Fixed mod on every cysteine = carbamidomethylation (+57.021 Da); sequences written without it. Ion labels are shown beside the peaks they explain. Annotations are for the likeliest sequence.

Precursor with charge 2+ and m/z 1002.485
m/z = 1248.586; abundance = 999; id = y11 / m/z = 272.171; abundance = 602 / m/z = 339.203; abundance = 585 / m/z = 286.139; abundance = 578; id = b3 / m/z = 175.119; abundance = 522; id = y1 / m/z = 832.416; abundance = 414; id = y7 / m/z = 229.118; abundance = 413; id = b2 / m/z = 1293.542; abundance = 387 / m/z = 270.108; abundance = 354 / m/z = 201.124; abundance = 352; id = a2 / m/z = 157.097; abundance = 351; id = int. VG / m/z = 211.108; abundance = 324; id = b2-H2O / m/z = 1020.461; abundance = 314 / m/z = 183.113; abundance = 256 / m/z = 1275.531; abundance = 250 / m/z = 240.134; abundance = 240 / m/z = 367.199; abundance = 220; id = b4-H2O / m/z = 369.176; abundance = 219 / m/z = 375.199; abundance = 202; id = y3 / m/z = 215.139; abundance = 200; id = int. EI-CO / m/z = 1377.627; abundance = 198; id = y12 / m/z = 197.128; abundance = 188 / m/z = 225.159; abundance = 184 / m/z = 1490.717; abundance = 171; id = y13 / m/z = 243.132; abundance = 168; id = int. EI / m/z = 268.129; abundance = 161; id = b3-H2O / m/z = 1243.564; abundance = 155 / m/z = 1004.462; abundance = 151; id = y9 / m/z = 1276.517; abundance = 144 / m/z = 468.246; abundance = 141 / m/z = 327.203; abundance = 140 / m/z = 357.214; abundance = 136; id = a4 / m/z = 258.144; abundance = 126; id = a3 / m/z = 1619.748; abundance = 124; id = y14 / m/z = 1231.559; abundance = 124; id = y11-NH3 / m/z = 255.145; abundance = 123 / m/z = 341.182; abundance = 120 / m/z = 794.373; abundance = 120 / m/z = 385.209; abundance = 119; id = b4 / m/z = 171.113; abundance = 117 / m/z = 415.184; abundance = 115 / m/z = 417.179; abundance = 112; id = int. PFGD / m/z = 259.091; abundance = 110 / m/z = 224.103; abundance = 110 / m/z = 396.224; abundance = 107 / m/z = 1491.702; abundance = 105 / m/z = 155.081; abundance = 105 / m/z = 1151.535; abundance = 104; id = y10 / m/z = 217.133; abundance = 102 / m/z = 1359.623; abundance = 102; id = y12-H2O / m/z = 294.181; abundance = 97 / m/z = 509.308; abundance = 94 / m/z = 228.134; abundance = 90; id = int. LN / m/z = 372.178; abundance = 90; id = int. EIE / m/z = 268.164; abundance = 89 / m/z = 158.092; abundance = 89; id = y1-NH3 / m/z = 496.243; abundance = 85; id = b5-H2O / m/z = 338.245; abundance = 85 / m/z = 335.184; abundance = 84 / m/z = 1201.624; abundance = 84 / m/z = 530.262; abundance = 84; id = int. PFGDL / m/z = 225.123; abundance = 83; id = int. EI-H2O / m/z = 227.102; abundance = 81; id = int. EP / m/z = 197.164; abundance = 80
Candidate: EVGVEIEPFGDLNTEAER
Confidence in the match: secure
Modifications: none | Elemental formula: C86H134N22O33 | Calculated monoisotopic mass: 2002.9484 Da | Bonds covered: 11 of 17 | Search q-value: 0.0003 | Measured neutral mass: 2002.955 Da

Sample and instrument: Protease for the digest: trypsin. Fragmented by HCD.